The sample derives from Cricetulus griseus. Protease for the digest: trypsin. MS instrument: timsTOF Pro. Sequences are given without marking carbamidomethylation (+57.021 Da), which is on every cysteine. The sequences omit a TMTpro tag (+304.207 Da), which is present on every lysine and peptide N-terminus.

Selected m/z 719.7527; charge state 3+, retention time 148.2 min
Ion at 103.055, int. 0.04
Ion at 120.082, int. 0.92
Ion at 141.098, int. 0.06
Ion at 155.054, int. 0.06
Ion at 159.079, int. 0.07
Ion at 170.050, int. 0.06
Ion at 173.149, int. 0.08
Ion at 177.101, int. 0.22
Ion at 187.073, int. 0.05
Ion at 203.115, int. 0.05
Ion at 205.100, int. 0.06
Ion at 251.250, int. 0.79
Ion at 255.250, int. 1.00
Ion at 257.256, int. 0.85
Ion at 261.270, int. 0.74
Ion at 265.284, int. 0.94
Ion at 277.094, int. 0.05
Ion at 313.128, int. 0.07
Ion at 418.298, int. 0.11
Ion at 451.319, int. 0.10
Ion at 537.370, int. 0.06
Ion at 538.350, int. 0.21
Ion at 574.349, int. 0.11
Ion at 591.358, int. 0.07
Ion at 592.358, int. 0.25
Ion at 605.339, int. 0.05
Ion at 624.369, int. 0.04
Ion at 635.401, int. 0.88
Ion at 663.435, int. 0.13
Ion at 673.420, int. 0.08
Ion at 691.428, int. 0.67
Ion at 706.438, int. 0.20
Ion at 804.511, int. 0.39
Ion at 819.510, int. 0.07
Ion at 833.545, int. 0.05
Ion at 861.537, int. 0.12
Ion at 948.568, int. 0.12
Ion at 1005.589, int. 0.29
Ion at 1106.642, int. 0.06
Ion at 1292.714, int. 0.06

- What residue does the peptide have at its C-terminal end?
  Lysine (K)

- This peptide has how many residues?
  Peptide length = 16 residues.

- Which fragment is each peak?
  {"451.32": "y1 +K", "538.35": "y2 +S", "635.40": "y3 +P", "706.44": "y4 +A", "819.51": "y5 +L", "605.34": "y9++", "418.30": "b1 +L", "592.36": "b3 +SS", "691.43": "b4 +V", "804.51": "b5 +L", "861.54": "b6 +G", "948.57": "b7 +S", "1005.59": "b8 +G", "574.35": "b3-H2O", "673.42": "b4-H2O", "663.44": "a4", "120.08": "imm F"}

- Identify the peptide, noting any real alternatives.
  LSSVLGSGFGELAPSK, 0.99

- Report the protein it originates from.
  Ubiquitin-associated protein 2 (Ubap2, A0A8C2MDT5), residues 352 to 367 (other genes whose proteins hold it: 1).

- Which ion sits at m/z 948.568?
  The peak at m/z 948.568 is assigned to b7, which represents the first 7 residues (LSSVLGS), charge 1+.